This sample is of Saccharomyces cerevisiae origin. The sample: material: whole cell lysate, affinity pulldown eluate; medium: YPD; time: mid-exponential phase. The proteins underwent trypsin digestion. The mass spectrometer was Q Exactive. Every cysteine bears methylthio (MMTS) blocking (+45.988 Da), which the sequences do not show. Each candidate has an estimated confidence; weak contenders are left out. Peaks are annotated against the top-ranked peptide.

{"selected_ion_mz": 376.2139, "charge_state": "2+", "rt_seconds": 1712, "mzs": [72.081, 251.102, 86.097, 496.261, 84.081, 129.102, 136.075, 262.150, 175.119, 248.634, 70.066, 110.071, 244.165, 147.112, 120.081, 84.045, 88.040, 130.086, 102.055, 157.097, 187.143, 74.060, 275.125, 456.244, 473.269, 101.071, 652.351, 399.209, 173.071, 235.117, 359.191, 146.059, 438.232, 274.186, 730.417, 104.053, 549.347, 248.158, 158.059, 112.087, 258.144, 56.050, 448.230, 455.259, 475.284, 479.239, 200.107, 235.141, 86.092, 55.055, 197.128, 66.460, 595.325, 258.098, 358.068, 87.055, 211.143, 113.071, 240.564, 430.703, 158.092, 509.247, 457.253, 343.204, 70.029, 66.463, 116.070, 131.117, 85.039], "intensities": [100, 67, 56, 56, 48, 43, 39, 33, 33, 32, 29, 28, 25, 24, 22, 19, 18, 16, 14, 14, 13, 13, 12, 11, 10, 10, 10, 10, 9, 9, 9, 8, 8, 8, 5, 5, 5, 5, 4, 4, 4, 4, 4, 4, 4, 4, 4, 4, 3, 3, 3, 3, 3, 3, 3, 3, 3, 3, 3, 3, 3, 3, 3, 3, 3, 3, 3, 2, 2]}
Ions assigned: 175.12 -> y1, 262.15 -> y2, 399.21 -> y3, 496.26 -> y4, 248.63 -> y4^2, 595.33 -> y5, 652.35 -> y6, 157.10 -> b2, 158.09 -> y1-NH3, 479.24 -> y4-NH3, 129.10 -> a2, 197.13 -> internal VP, 235.12 -> internal PH, 70.07 -> imm. P, 72.08 -> imm. V, 110.07 -> imm. H, 112.09 -> imm. R-NH3
Likeliest peptide: VGVPHSR - 99%
Explained intensity: 42%
Backbone bonds with an ion: 6 of 6
Precursor neutral mass: 750.413 Da
Residues whose order the peaks leave open: none